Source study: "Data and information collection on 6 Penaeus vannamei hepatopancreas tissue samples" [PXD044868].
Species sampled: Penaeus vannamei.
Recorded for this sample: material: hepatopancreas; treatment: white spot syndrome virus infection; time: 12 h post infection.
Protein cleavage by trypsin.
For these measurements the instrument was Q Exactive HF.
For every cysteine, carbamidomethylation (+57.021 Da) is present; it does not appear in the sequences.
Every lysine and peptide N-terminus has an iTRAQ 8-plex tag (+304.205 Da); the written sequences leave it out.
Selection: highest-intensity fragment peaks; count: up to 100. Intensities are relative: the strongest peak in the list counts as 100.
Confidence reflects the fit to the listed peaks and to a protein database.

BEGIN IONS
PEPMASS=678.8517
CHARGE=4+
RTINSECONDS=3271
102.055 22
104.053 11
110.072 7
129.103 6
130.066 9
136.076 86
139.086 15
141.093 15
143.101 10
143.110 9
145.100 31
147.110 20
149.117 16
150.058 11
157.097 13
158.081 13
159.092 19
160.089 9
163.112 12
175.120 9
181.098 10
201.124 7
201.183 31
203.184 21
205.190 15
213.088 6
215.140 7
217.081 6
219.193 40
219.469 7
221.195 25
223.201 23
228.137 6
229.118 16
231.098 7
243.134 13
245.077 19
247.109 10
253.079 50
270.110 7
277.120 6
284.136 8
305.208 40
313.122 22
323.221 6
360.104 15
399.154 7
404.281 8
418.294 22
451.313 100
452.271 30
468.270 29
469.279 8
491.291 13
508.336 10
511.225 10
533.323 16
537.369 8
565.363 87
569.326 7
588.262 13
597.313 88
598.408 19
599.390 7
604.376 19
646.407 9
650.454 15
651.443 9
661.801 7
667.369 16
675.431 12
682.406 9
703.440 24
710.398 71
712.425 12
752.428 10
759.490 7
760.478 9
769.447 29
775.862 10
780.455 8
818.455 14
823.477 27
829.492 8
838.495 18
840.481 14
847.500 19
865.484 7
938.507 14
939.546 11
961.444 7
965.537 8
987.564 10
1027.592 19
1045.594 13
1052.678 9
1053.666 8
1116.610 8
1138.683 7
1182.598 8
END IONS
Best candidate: YEIIDEDATEIEFAGNFK 99%
PTMs: only the fixed ones
Explained intensity: 34%
Bonds covered: 12 of 17
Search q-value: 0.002
From protein: Uncharacterized protein (C7M84_002121, A0A423TRU5)
Taxon: Penaeus vannamei
Matched peaks: 451.313 y1 | 597.313 b2 | 136.076 imm(Y) | 710.398 b3 | 305.208 intact tag | 468.270 b1 | 769.447 y4 | 823.477 b4 | 102.055 imm(E) | 360.104 internal DED | 840.481 y5 | 938.507 b5 | 712.425 y3 | 752.428 y4-NH3 | 987.564 y6 | 682.406 a3 | 1182.598 b7 | 1116.610 y7 | 569.326 a2